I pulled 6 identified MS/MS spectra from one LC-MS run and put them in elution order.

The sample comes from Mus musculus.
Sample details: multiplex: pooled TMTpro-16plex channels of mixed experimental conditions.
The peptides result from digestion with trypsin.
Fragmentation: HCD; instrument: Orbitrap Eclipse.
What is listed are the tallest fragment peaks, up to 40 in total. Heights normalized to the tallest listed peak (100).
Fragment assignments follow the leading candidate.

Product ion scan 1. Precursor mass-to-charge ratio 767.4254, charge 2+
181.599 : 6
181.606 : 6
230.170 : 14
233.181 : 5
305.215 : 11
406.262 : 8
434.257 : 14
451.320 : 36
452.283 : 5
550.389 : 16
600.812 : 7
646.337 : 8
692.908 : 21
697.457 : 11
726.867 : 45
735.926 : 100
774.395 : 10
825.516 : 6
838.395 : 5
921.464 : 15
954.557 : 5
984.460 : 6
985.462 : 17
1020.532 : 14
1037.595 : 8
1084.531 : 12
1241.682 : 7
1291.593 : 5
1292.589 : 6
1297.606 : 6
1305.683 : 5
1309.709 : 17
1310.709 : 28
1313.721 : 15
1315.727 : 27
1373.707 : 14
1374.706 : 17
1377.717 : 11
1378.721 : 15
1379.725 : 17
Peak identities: 451.320 y1 +K(+304.21) | 550.389 y2 +V | 452.283 b1 +(+304.21)-F | 984.460 b7 | 305.215 intact tag
Possible peptides: {"(+304.21)-FASSGDDVK(+304.21)": "good, 90%"}
Mods: a TMTpro tag on the N-terminus and a TMTpro tag on K9; Monoisotopic mass: 1532.8332 Da; Intensity explained: 12%; Protein's organism: Mus musculus
Probably co-isolated: (+304.21)-EM(+15.99)EQFVK(+304.21) (2+, m/z 767.93): 697.457 y3 | 825.516 y4 | 838.395 b4 | 954.557 y5 | 985.462 b5 | 1084.531 b6

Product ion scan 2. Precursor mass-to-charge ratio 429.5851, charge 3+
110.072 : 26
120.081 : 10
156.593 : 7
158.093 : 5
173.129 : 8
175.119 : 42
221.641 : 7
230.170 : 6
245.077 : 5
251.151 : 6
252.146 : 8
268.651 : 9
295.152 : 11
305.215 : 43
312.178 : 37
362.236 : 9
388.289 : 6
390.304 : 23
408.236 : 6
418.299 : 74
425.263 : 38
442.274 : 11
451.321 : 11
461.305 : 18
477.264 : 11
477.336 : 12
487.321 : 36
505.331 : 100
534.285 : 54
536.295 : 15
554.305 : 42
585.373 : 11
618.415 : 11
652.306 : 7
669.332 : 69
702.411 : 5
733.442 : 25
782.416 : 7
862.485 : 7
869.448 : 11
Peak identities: 175.119 y1 +R | 312.178 y2 +H | 156.593 y2²⁺ | 425.263 y3 +L | 554.305 y4 +E | 669.332 y5 +D | 782.416 y6 +L | 869.448 y7 +S | 418.299 b1 +(+304.21)-L | 505.331 b2 +S | 618.415 b3 +L | 733.442 b4 +D | 862.485 b5 +E | 158.093 y1-NH3 | 295.152 y2-NH3 | 408.236 y3-NH3 | 536.295 y4-H2O | 268.651 y4-H2O²⁺ | 652.306 y5-NH3 | 487.321 b2-H2O | 390.304 a1 | 477.336 a2 | 245.077 int(DE) | 251.151 int(LH) | 110.072 imm H | 305.215 intact tag
Possible peptides: {"(+304.21)-LSLDELHR": "firm, 99%"}
Mods: a TMTpro tag on the N-terminus; Monoisotopic mass: 1285.7315 Da; Intensity explained: 79%; Protein's organism: Mus musculus

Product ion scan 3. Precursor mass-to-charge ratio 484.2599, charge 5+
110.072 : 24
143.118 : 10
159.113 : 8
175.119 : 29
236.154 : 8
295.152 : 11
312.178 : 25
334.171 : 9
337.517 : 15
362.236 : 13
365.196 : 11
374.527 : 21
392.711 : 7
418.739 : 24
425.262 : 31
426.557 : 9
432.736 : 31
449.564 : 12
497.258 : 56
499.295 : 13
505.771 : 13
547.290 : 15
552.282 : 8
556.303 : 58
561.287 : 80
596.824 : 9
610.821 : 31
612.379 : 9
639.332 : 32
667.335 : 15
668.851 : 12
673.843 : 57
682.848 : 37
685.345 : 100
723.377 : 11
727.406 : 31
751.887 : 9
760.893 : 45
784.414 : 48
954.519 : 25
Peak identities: 175.119 y1 +R | 312.178 y2 +H | 425.262 y3 +L | 556.303 y4 +M | 685.345 y5 +E | 784.414 y6 +V | 392.711 y6²⁺ | 954.519 y8 +GL | 362.236 b1 +(+304.21)-G | 499.295 b2 +H | 612.379 b3 +L | 727.406 b4 +D | 432.736 b5²⁺ +H | 497.258 b6²⁺ +E | 561.287 b7²⁺ +Q | 374.527 b7³⁺ | 610.821 b8²⁺ +V | 639.332 b9²⁺ +G | 426.557 b9³⁺ | 682.848 b10²⁺ +S | 760.893 b12²⁺ +VG | 295.152 y2-NH3 | 667.335 y5-H2O | 334.171 y5-H2O²⁺ | 552.282 b7-H2O²⁺ | 673.843 b10-H2O²⁺ | 723.377 b11-H2O²⁺ | 751.887 b12-H2O²⁺ | 110.072 imm H
Possible peptides: {"(+304.21)-GHLDHEQVGSVGLVEMLHR": "firm, 99%"}
Mods: a TMTpro tag on the N-terminus; Monoisotopic mass: 2416.2606 Da; Intensity explained: 86%; Protein's organism: Mus musculus

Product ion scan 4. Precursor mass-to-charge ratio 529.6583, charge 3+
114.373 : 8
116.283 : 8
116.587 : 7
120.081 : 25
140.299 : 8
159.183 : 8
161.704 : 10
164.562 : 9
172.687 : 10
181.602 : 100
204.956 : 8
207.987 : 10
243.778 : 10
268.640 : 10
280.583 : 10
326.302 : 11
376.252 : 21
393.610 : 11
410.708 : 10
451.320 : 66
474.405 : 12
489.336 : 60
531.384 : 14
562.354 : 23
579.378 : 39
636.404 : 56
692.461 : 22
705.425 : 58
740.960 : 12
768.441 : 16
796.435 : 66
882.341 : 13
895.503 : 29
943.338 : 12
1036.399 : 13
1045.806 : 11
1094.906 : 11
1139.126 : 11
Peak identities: 451.320 y1 +K(+304.21) | 579.378 y2 +Q | 692.461 y3 +L | 376.252 b1 +(+304.21)-A | 489.336 b2 +L | 636.404 b3 +F | 796.435 b4 +C(+57.02) | 895.503 b5 +V | 562.354 y2-NH3 | 768.441 a4 | 120.081 imm F
Possible peptides: {"(+304.21)-ALFC(+57.02)VLQK(+304.21)": "firm, 99%"}
Mods: a TMTpro tag on the N-terminus, carbamidomethylation on C4 and a TMTpro tag on K8; Monoisotopic mass: 1585.9511 Da; Intensity explained: 50%; Protein's organism: Mus musculus

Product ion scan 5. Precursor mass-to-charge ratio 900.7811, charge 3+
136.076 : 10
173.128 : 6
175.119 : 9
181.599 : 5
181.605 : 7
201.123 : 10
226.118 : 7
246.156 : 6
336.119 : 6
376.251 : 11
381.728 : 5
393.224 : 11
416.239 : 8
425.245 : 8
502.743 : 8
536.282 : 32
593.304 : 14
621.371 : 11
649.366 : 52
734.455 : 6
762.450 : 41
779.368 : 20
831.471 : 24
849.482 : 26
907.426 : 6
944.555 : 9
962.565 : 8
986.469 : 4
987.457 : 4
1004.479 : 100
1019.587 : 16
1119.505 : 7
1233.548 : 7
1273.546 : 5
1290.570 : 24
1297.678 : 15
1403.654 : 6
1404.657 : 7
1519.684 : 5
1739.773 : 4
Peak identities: 175.119 y1 +R | 246.156 y2 +A | 393.224 y3 +F | 593.304 y5 +AE | 779.368 y7 +GE | 907.426 y8 +Q | 1004.479 y9 +P | 502.743 y9²⁺ | 1119.505 y10 +D | 1233.548 y11 +N | 1290.570 y12 +G | 1403.654 y13 +I | 376.251 b1 +(+304.21)-A | 536.282 b2 +C(+57.02) | 649.366 b3 +L | 762.450 b4 +I | 849.482 b5 +S | 962.565 b6 +L | 1019.587 b7 +G | 1297.678 b9 +YD | 986.469 y9-H2O | 987.457 y9-NH3 | 1273.546 y12-NH3 | 831.471 b5-H2O | 944.555 b6-H2O | 621.371 a3 | 734.455 a4 | 173.128 int(IS-CO) | 201.123 int(IS) | 226.118 int(PQ) | 336.119 int(GYD) | 136.076 imm Y | 1404.657 y13 13C
Possible peptides: {"(+304.21)-AC(+57.02)LISLGYDIGNDPQGEAEFAR": "firm, 99%"}
Mods: a TMTpro tag on the N-terminus and carbamidomethylation on C2; Monoisotopic mass: 2699.3186 Da; Intensity explained: 93%; Protein's organism: Mus musculus

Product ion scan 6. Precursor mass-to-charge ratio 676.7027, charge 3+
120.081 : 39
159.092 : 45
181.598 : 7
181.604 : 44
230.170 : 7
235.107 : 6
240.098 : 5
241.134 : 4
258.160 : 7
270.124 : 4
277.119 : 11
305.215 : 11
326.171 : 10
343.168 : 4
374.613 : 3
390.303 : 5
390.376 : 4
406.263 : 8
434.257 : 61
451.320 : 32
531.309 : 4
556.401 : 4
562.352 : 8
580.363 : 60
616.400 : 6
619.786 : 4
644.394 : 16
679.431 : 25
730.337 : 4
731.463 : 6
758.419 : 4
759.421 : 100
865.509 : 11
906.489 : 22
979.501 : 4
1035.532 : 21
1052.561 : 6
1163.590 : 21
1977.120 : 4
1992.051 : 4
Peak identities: 451.320 y1 +K(+304.21) | 580.363 y2 +E | 679.431 y3 +V | 865.509 y4 +W | 434.257 b1 +(+304.21)-E | 531.309 b2 +P | 644.394 b3 +L | 759.421 b4 +D | 906.489 b5 +F | 1035.532 b6 +E | 1163.590 b7 +Q | 562.352 y2-H2O | 406.263 a1 | 616.400 a3 | 277.119 int(FE) | 326.171 int(PLD) | 730.337 int(PLDFEQ) | 120.081 imm F | 159.092 imm W | 305.215 intact tag
Possible peptides: {"(+304.21)-EPLDFEQWVEK(+304.21)": "firm, 99%"}
Mods: a TMTpro tag on the N-terminus and a TMTpro tag on K11; Monoisotopic mass: 2027.0861 Da; Intensity explained: 80%; Protein's organism: Mus musculus